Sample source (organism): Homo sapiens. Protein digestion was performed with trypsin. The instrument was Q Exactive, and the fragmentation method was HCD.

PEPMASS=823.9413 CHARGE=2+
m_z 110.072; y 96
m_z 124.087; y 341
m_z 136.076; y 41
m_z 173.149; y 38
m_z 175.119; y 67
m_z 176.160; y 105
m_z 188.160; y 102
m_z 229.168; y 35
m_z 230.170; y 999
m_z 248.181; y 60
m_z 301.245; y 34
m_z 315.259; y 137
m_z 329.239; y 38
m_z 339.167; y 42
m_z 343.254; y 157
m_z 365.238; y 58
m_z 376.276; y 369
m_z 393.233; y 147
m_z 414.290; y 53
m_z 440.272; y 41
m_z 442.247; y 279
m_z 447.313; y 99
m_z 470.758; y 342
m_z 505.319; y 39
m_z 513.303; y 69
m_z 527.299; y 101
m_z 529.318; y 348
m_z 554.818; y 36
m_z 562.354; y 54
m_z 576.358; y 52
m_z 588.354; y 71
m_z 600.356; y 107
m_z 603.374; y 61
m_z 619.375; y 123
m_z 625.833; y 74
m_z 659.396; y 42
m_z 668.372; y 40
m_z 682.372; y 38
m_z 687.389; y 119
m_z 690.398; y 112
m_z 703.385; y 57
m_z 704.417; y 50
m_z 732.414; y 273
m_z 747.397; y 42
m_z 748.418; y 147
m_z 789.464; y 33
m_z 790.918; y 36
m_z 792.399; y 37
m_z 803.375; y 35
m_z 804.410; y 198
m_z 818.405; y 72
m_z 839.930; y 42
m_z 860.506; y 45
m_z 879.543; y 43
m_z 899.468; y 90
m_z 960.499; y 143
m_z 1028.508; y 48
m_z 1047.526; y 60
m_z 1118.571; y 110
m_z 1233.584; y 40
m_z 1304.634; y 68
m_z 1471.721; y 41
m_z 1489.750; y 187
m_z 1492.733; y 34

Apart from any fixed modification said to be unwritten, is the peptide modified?
The answer is yes: a TMT 6/10/11-plex tag on the N-terminus and a TMT 6/10/11-plex tag on K11.

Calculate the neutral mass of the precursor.
With 1.00728 as the proton mass, (m/z − 1.00728) × 2 = 1645.868 Da.

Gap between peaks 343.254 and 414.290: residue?
The observed gap, 71.036, agrees with the residue mass of alanine (A), 71.037.

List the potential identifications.
(+229.16)-IADASPDEGWK(+229.16)
Confidence in the match: 99%
Could also be: nothing close

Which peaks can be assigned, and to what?
376.28 is y_1, 562.35 is y_2, 619.38 is y_3, 748.42 is y_4, 960.50 is y_6, 1047.53 is y_7, 1118.57 is y_8, 1233.58 is y_9, 1304.63 is y_10, 343.25 is b_1, 414.29 is b_2, 529.32 is b_3, 600.36 is b_4, 687.39 is b_5, 899.47 is b_7, 1028.51 is b_8, 315.26 is a_1, 659.40 is a_5, 230.17 is cleaved tag

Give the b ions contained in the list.
b1, b2, b3, b4, b5, b7 and b8.

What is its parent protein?
Titin (TTN, Q8WZ42), residues 19466 to 19476.